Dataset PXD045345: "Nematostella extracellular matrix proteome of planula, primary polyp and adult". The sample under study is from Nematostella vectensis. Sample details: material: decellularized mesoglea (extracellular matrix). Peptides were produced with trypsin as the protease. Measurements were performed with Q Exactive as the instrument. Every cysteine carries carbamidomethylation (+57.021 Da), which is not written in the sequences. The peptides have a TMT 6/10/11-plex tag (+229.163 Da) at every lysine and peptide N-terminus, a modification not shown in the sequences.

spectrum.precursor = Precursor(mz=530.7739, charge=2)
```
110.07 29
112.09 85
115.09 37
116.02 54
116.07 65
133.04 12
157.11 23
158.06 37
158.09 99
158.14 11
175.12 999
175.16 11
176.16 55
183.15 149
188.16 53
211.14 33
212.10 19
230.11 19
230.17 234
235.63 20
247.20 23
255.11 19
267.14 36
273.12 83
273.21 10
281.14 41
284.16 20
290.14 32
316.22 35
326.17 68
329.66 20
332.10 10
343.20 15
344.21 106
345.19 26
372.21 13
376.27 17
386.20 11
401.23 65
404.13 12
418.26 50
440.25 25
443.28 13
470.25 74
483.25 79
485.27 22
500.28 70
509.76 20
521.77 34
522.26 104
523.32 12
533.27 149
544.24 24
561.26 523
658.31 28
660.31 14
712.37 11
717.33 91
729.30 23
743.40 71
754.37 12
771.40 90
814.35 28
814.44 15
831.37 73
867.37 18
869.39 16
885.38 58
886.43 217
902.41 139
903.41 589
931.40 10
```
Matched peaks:
- 175.12: y1
- 290.14: y2
- 500.28: y4
- 660.31: y5
- 717.33: y6
- 344.21: b1
- 401.23: b2
- 561.26: b3
- 658.31: b4
- 771.40: b5
- 886.43: b6
- 157.11: y1-H2O
- 158.09: y1-NH3
- 273.12: y2-NH3
- 386.20: y3-NH3
- 483.25: y4-NH3
- 544.24: b3-NH3
- 754.37: b5-NH3
- 869.39: b6-NH3
- 316.22: a1
- 533.27: a3
- 743.40: a5
- 521.77: precursor-H2O(2+)
- 522.26: precursor-NH3(2+)
- 183.15: int PI-CO
- 211.14: int PI
- 326.17: int PID
- 112.09: Imm-R-NH3
- 133.04: Imm-C(cam)
- 230.17: tag ion
Candidate sequences:
  NGCPIDR (99%)
Monoisotopic mass: 1059.5334 Da; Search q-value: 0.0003; Taxon: Nematostella vectensis; Measured neutral mass: 1059.533 Da; Residues whose order the peaks leave open: none